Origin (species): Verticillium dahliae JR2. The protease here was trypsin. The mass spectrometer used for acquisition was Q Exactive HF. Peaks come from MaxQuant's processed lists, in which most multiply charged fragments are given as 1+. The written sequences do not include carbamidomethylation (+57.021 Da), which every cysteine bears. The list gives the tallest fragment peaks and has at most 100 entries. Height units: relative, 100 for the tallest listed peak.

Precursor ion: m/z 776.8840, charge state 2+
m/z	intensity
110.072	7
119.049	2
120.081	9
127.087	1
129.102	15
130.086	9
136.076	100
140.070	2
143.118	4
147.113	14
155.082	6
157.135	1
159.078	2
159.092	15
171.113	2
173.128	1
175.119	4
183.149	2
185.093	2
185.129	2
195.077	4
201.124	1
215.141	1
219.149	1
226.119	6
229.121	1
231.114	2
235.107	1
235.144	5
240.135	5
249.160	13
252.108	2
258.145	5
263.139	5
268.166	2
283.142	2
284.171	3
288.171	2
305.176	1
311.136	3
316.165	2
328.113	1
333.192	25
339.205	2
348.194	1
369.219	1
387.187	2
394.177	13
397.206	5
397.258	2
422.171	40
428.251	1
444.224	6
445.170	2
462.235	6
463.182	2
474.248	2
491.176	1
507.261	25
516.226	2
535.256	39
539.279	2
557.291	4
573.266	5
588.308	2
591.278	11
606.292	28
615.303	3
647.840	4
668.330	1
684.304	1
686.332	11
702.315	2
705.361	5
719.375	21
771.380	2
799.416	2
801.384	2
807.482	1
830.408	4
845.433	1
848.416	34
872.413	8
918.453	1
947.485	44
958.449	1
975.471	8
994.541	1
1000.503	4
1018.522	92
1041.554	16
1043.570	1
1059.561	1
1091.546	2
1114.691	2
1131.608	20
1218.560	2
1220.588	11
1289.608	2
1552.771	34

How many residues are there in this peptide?
The peptide has 12 residues.

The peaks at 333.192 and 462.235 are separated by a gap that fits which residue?
The observed gap, 129.043, agrees with the residue mass of glutamate (E), 129.043.

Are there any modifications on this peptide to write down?
Yes. Reportable: cyclisation to pyroglutamate on the N-terminus.

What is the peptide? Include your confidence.
[-17.0265]-QFYIAVEKEEWK
Est. probability: 0.99

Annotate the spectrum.
120.081: imm(F), 129.102: y_1-H2O, 130.086: y_1-NH3, 136.076: imm(Y), 143.118: int. AV-CO, 147.113: y_1, 157.135: int. IA-CO, 159.092: imm(W), 171.113: int. AV, 185.129: int. IA, 201.124: int. VE-CO, 229.121: int. VE, 231.114: a_2, 240.135: int. EK-H2O, 258.145: int. EK, 316.165: y_2-NH3, 333.192: y_2, 348.194: int. YIA, 387.187: int. EKE, 394.177: a_3, 422.171: b_3, 428.251: int. AVEK, 444.224: y_3-H2O, 445.170: int. EEW, 462.235: y_3, 474.248: y_7++, 507.261: a_4, 535.256: b_4, 573.266: y_4-H2O, 591.278: y_4, 606.292: b_5, 647.840: y_10++, 705.361: b_6, 719.375: y_5, 830.408: y_6-H2O, 848.416: y_6, 947.485: y_7, 1000.503: y_8-H2O, 1018.522: y_8, 1091.546: b_9, 1131.608: y_9, 1220.588: b_10, 1552.771: parent